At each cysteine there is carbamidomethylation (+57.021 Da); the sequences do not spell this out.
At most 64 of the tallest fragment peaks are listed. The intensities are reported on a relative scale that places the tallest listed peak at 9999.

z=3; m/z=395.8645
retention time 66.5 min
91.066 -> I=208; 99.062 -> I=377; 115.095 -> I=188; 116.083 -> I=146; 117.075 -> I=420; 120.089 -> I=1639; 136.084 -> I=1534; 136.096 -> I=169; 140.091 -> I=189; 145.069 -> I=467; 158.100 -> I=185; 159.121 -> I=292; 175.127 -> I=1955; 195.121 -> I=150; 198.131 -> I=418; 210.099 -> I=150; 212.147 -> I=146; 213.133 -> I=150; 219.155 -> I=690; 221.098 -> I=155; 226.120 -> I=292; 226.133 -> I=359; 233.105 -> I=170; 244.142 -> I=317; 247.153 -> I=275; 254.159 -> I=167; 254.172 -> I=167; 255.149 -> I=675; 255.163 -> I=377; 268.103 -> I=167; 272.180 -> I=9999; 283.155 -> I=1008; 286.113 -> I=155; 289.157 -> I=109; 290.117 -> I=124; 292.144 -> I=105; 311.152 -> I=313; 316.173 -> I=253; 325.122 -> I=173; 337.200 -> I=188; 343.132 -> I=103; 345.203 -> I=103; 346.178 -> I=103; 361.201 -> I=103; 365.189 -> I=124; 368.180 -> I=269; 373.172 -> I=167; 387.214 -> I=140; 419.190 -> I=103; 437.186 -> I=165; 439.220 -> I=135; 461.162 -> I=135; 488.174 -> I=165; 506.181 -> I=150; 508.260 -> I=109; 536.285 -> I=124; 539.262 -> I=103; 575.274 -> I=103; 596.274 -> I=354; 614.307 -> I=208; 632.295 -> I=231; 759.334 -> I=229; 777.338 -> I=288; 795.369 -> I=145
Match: GSVFYGSTDPR
Match confidence: confident, 99%
Molecular formula: C52H76N14O18
Precursor mass error: +21.4 ppm
Backbone bonds with an ion: 6 of 10
Neutral mass: 1184.572 Da
Ions assigned: y2 at 272.180; y1 at 175.127; y2-NH3 at 255.149; b3-H2O at 226.120; y7-H2O at 777.338; y6 at 632.295; y6-H2O at 614.307; y1-NH3 at 158.100; y2-H2O at 254.159; b4-H2O at 373.172; y7 at 795.369; y3 at 387.214; y5 at 575.274

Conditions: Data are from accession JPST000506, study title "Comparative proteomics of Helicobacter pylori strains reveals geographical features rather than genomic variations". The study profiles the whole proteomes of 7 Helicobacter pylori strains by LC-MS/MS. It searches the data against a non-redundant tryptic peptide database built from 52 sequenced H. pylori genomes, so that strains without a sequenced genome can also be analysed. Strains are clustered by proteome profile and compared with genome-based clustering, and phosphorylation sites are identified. Sample conditions: organism: Helicobacter pylori. The protein sample was treated with trypsin for digestion.